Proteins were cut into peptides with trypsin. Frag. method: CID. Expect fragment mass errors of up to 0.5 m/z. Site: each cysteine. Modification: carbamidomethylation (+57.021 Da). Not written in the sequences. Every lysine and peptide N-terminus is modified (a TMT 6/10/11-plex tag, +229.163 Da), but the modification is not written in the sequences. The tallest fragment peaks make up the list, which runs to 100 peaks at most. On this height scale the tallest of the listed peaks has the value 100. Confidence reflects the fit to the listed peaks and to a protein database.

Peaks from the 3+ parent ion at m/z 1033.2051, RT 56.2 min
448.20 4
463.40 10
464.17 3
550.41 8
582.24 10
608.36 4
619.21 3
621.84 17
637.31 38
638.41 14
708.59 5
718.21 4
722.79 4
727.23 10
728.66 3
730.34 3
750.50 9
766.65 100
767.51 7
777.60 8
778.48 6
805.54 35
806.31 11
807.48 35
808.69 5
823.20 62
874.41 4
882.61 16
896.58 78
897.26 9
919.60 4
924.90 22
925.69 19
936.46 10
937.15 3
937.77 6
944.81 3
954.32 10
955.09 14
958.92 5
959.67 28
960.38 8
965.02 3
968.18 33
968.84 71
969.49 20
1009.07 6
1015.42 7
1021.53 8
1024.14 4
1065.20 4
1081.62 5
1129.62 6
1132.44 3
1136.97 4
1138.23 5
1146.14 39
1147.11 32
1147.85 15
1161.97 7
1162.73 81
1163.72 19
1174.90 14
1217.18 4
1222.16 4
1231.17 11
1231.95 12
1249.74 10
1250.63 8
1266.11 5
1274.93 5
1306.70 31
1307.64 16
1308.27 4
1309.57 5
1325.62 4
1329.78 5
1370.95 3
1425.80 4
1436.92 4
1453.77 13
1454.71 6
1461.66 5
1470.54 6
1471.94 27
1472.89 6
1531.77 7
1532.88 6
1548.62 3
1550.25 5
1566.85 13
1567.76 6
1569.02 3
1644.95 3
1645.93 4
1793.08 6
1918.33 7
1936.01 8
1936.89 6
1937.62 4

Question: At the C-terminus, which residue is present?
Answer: Lysine (K).

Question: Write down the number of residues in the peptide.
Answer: A total of 24 residues.

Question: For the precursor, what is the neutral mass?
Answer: Subtract 1.00728 from the m/z and multiply the result by 3: 3096.593 Da.

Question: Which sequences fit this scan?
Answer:
1) SMKPPGGESSDLFGSPEEGISSSK 99%

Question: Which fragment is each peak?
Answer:
y2	463.40
y3	550.41
y4	637.31
y5	750.50
y6	807.48
y7	936.46
y9	1162.73
y10	1249.74
y11	1306.70
y12	1453.77
y12^2+	727.23
y13	1566.85
y18^2+	1021.53
y22^2+	1325.62
b2	448.20
b3	805.54
b8^2+	621.84
b9	1329.78
b11	1531.77
b11^2+	766.65
b12	1644.95
b12^2+	823.20
b13^2+	896.58
b14^2+	924.90
b15	1936.01
b15^2+	968.84
b17^2+	1081.62
b18^2+	1146.14
b19^2+	1174.90
b20^2+	1231.17
b15-H2O^2+	959.67
b20-H2O^2+	1222.16
a3	777.60
y4 isotope	638.41
y9 isotope	1163.72
y10 isotope	1250.63
y11 isotope	1307.64
y12 isotope	1454.71
b11 isotope	1532.88
y13 isotope	1567.76
b12 isotope	1645.93
b15 isotope	1936.89

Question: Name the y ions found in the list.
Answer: y2, y3, y4, y5, y6, y7, y9, y10, y11, y12, y13, y18 and y22.

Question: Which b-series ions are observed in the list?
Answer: b2, b3, b8, b9, b11, b12, b13, b14, b15, b17, b18, b19 and b20.

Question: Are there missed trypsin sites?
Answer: None present.